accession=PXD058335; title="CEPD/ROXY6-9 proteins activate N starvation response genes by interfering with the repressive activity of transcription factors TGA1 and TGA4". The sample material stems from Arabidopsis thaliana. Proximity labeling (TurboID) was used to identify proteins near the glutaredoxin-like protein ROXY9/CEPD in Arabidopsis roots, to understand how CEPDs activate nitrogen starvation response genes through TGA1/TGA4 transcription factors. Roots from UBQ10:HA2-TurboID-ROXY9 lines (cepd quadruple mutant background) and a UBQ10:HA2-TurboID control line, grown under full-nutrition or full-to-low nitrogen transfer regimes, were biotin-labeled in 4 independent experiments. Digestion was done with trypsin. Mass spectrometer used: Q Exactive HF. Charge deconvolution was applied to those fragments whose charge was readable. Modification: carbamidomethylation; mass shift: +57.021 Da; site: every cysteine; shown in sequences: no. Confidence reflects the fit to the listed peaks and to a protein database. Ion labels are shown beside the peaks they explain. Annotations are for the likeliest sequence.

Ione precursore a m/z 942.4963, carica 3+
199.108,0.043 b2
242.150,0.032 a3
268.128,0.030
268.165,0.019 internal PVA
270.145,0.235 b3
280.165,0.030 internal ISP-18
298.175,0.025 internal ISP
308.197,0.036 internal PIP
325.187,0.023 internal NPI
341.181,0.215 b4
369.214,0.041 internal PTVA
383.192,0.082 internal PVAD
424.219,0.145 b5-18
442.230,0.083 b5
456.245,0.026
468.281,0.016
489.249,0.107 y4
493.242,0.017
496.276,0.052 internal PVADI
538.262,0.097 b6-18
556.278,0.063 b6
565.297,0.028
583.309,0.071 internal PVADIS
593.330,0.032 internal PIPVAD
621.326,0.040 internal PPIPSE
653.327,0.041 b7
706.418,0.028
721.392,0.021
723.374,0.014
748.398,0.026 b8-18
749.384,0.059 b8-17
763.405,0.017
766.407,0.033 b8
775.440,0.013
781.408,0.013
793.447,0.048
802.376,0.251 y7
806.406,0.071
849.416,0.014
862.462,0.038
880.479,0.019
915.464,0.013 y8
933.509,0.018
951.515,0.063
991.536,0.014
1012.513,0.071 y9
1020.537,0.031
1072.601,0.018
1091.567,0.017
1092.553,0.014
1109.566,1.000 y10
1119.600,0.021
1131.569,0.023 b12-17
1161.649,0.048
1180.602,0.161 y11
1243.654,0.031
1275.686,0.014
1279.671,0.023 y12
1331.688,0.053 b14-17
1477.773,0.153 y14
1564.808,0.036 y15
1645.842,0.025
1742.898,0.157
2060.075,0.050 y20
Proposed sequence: [+27.9949]-IGAATNPIPVADISPTVAPPIPSEPMNK
P(correct): 90%
Modifications: formylation on the N-terminus; Precursor error: -0.4 ppm; Intensity explained: 80%; Backbone bonds with an ion: 16 of 27; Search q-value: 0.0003; Observed mass: 2824.467 Da; Order taken from the database: I1-G2, P9-I13, P15-T16, P22-E24, P25-K28